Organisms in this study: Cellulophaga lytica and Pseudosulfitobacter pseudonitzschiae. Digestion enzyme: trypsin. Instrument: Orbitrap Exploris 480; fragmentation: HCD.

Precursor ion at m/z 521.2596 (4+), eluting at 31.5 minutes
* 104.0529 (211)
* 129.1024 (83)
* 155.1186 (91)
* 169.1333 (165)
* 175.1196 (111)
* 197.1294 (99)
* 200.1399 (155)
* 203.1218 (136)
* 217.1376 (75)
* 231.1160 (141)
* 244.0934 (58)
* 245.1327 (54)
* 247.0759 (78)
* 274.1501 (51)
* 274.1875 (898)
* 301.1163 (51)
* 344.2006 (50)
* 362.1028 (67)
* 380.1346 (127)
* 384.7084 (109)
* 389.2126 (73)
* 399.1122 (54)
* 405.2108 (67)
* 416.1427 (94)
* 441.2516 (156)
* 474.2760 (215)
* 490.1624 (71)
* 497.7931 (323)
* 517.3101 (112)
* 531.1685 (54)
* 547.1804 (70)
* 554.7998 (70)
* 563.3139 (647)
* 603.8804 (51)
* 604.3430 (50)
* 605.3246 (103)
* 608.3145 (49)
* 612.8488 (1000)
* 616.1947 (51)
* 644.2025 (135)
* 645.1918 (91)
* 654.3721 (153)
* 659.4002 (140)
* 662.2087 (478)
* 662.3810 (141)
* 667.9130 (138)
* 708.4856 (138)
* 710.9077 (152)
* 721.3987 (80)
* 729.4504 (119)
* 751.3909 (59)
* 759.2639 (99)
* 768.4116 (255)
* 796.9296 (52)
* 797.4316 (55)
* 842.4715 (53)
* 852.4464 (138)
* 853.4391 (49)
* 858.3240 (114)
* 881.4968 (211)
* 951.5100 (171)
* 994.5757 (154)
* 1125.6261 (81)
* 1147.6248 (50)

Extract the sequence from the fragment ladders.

Taking the precursor at m/z 521.2596 with its charge of 4+, we get a neutral mass of 2081.009 Da.

Starting from water plus a proton (19.018), the y series reads from the C-terminus:
y1 175.1196: +156.1018 = R
y2 274.1875: +99.0679 = V
y3 389.2126: +115.0251 = D
y4 517.3101: +128.0975 = K
y5 654.3721: +137.0620 = H
y6 768.4116: +114.0395 = N
y7 881.4968: +113.0852 = L/I
y8 994.5757: +113.0789 = L/I
y9 1125.6261: +131.0504 = M
Going from the last y ion to the whole peptide (MH+): 956.39 = residues not identified by this step

Start at 1.007 (a proton) and follow the b series from the N-terminus:
b2 247.0759: +246.0686 = maybe D + M; order not shown
b3 362.1028: +115.0269 = D
b4 490.1624: +128.0596 = Q
b5 547.1804: +57.0180 = G
b6 662.2087: +115.0283 = D
b7 759.2639: +97.0552 = P
b8 858.3240: +99.0601 = V

Across the two ladders, b 858.3240 to the complement of y 1125.6261: 99.07 = V

So far the sequence reads <246.0686>DQGDPVVMLLNHKDVR, with masses in place of the unread parts. I and L are not distinguished.

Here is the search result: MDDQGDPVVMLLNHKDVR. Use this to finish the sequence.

246.0686: MD, 246.067 by calculation
Whole peptide: calculated 2081.003 Da, measured 2081.009.

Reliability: 0.99
Fragment annotation:
175.1196 y1
274.1875 y2
389.2126 y3
517.3101 y4
654.3721 y5
768.4116 y6
384.7084 y6++
881.4968 y7
441.2516 y7++
994.5757 y8
497.7931 y8++
1125.6261 y9
563.3139 y9++
612.8488 y10++
662.3810 y11++
710.9077 y12++
474.2760 y12+++
796.9296 y14++
247.0759 b2
362.1028 b3
490.1624 b4
547.1804 b5
662.2087 b6
759.2639 b7
858.3240 b8
751.3909 y6-NH3
554.7998 y9-NH3++
604.3430 y10-NH3++
852.4464 y15-NH3++
644.2025 b6-H2O
645.1918 b6-NH3
169.1333 int(PV-CO)
197.1294 int(PV)
203.1218 int(VM-CO)
217.1376 int(ML-CO)
231.1160 int(VM)
244.0934 int(DQ)
245.1327 int(ML)
301.1163 int(DQG)
344.2006 int(VML)
416.1427 int(DDQG)
104.0529 immonium M
797.4316 y14++ isotope